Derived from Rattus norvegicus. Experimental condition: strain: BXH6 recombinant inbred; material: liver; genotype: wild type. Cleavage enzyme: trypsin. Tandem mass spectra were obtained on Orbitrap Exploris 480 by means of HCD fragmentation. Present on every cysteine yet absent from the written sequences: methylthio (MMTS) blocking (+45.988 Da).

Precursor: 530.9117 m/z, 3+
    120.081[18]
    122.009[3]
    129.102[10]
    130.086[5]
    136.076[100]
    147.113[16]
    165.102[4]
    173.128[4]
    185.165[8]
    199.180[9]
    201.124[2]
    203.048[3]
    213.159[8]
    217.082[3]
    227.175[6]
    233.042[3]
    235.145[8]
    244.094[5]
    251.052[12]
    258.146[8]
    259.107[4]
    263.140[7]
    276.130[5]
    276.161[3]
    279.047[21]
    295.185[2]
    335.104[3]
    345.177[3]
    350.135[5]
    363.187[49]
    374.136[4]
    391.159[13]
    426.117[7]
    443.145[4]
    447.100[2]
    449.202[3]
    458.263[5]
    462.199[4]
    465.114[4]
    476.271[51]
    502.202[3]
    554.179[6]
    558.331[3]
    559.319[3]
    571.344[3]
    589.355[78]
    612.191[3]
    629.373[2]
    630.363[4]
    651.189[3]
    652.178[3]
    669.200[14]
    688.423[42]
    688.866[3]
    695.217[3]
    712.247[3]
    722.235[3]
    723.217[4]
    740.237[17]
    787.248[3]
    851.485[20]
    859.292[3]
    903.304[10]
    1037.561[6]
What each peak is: y1 = 147.11, y3 = 363.19, y4 = 476.27, y5 = 589.36, y5(2+) = 295.19, y6 = 688.42, y7 = 851.49, y9 = 1037.56, b2 = 279.05, b3 = 426.12, b4 = 554.18, b5 = 669.20, b6 = 740.24, b7 = 903.30, y1-H2O = 129.10, y1-NH3 = 130.09, y2-H2O = 258.15, y3-H2O = 345.18, y4-H2O = 458.26, y5-H2O = 571.34, b5-H2O = 651.19, b5-NH3 = 652.18, b6-NH3 = 723.22, a1 = 122.01, a2 = 251.05, a6 = 712.25, LS-CO internal = 173.13, VL-CO internal = 185.17, LL-CO internal = 199.18, LS internal = 201.12, VL internal = 213.16, SE internal = 217.08, LL internal = 227.18, YV-CO internal = 235.15, QD internal = 244.09, YV internal = 263.14, DAY internal = 350.14, FQD internal = 391.16, DAYV internal = 449.20, FQDA internal = 462.20, Imm-F = 120.08, Imm-Y = 136.08
Match: CEFQDAYVLLSEK
P(correct): 0.99
PTMs: only the fixed ones
Formula: C70H107N15O23S2
Calculated monoisotopic mass: 1589.7106 Da
Precursor mass error: +1.7 ppm
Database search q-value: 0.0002
Measured neutral mass: 1589.713 Da